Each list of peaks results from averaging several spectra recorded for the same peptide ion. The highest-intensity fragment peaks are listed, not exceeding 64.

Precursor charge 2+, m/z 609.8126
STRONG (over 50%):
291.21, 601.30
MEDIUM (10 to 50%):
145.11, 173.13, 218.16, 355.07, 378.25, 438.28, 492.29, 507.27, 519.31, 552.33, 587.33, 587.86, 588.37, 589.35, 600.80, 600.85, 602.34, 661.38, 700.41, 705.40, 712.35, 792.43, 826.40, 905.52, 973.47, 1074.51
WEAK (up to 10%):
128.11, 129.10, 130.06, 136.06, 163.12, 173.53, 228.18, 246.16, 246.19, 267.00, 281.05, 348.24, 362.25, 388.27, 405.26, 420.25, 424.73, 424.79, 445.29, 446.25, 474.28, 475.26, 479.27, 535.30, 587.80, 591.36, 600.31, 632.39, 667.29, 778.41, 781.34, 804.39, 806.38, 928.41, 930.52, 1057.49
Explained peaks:
ion	m/z
y1+	291.21
y2+	438.28
y3+	552.33
y4+	712.35
y5+	826.40
y6+	973.47
b1+	246.16
b3+	507.27
b4+	667.29
b5+	781.34
b6+	928.41
y3-NH3+	535.30
a1+	218.16
a3+	479.27
precursor-H2O++	600.80
precursor-NH3++	601.30
intact tag	145.11
Best match: (itraq4)-TFNC(cam)NFK(itraq4)
P(correct): 0.99
Modifications: an iTRAQ 4-plex tag on the N-terminus, carbamidomethylation on C4 and an iTRAQ 4-plex tag on K7; Calculated monoisotopic mass: 1217.6107 Da; Matched intensity: 44%; Backbone bonds with an ion: 6 of 6; Order taken from the database: none

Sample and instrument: The sample material stems from Plasmodium falciparum. Fragmentation was done with HCD.